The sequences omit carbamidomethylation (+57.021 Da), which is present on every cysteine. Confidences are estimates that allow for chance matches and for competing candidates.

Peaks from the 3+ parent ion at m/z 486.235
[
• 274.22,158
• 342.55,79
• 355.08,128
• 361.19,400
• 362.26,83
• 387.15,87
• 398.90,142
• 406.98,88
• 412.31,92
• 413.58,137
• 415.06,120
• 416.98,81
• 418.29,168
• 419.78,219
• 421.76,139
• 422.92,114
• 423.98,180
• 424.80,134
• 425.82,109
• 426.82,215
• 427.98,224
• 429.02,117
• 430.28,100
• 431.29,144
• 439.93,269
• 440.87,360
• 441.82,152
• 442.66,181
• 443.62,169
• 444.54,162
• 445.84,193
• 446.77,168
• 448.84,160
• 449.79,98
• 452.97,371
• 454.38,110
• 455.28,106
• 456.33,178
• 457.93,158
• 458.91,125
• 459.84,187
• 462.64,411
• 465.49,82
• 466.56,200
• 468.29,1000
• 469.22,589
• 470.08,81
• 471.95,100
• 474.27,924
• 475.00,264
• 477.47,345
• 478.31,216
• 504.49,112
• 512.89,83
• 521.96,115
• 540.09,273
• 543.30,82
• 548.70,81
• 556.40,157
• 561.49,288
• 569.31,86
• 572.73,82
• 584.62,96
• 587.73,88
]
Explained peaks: 274.22 is y2; 361.19 is y3; 362.26 is y3 M+1; 426.82 is y8^2+; 462.64 is y9^2+; 474.27 is y4; 512.89 is y10^2+; 556.40 is y11^2+
Interpretation: ESESTAGSFSLSVR
Confidence in the match: 99%
Modifications: none; Bonds covered: 7 of 13; From protein: Tyrosine-protein kinase Lck (LCK, P06239); Protein positions: 155-168; Protein's organism: Homo sapiens; Neutral mass: 1455.683 Da

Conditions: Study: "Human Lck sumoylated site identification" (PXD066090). Sample organism: Homo sapiens. Sample details: strain: HEK293T; material: cells; genotype: overexpression of Flag-Lck and Myc-SUMO1 T95R; extract: anti-Flag immunoprecipitate, SDS-PAGE gel band. Digestion protease: trypsin. How were the spectra acquired? On LTQ Orbitrap Elite, using CID. Fragment m/z values are accurate only to about 0.5.